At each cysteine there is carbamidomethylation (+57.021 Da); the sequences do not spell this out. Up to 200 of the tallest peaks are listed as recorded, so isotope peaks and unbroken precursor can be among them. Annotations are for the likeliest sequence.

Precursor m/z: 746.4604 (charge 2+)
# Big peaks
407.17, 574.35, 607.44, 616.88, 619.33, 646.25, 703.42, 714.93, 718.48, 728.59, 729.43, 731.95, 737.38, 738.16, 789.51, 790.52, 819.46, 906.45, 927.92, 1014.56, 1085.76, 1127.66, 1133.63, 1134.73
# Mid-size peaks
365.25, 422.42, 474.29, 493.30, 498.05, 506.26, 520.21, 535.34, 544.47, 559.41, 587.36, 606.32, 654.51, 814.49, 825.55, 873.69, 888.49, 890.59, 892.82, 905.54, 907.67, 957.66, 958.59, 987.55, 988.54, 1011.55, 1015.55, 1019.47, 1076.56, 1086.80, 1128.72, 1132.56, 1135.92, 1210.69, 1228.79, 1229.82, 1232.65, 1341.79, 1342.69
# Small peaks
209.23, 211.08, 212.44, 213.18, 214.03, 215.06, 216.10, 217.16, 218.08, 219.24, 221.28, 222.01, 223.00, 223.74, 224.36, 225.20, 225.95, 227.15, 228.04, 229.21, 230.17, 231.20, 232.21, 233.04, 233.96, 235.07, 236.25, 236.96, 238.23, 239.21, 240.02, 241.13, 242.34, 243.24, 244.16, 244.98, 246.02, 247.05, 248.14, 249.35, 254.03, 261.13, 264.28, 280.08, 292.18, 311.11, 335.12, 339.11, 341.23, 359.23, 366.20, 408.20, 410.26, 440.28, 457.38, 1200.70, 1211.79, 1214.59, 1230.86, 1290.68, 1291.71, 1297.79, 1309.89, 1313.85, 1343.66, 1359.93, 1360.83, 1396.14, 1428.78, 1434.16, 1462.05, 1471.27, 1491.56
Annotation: 365.25 y3 +TLK[Label:2H(4)], 535.34 y5 +GI, 606.32 y6 +A, 703.42 y7 +P, 873.69 y9 +VA, 1085.76 y11 +LV, 292.18 b2 +R[Label:13C(6)]E, 407.17 b3 +D, 520.21 b4 +L, 619.33 b5 +V, 718.48 b6 +V, 789.51 b7 +A, 957.66 b9 +PA, 1014.56 b10 +G, 1127.66 b11 +I, 1228.79 b12 +T, 1341.79 b13 +L, 1210.69 b12-H2O, 1313.85 a13, 737.38 p-H2O++, 366.20 y3 isotope, 408.20 b3 isotope, 790.52 b7 isotope, 1015.55 b10 isotope, 1086.80 y11 isotope, 1128.72 b11 isotope, 1211.79 b12-H2O isotope, 1229.82 b12 isotope, 1342.69 b13 isotope
Call: R[Label:13C(6)]EDLVVAPAGITLK[Label:2H(4)], probability 0.99
Modifications: a heavy SILAC label on R1 and a SILAC label on K14
Elemental formula: C60[13C]6H112[2H]4N18O20
Precursor mass error: -0.2 ppm
Share of listed intensity explained: 37%
Bonds covered: 12 of 13
Protein's organism: Homo sapiens
Residues whose order the peaks leave open: R1-E2

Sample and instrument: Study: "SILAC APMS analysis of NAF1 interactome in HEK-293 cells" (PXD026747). Sample source (organism): Homo sapiens. Proteins were proteolysed with trypsin. Source instrument: LTQ Orbitrap Elite. Fragments were measured at unit resolution, so match them within 0.5 m/z.